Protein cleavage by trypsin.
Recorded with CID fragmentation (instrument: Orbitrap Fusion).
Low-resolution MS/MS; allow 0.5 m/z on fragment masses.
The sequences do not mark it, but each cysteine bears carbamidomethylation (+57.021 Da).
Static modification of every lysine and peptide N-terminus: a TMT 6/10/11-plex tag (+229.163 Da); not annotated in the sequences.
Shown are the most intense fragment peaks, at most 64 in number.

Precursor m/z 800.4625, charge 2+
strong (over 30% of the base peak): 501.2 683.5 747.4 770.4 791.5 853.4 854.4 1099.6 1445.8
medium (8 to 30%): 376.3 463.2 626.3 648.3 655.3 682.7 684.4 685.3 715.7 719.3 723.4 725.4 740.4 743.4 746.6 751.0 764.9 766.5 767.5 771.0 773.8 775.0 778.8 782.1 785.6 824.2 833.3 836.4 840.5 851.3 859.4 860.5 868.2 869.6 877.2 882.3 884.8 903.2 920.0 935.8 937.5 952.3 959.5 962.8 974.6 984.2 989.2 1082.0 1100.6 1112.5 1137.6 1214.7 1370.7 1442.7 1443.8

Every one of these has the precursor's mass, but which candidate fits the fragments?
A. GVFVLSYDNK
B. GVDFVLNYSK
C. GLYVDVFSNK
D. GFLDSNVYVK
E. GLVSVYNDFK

B, which is GVDFVLNYSK. b and y ions matched to peaks: 2 for A, 14 for B, 1 for C, 3 for D and 3 for E.

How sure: confident
Peak assignments:
376.3  y1
463.2  y2
501.2  b3
626.3  y3
648.3  b4
740.4  y4
747.4  b5
791.5  parent-H2O 2+
853.4  y5
860.5  b6
974.6  b7
1099.6  y7
1100.6  y7 13C
1137.6  b8
1214.7  y8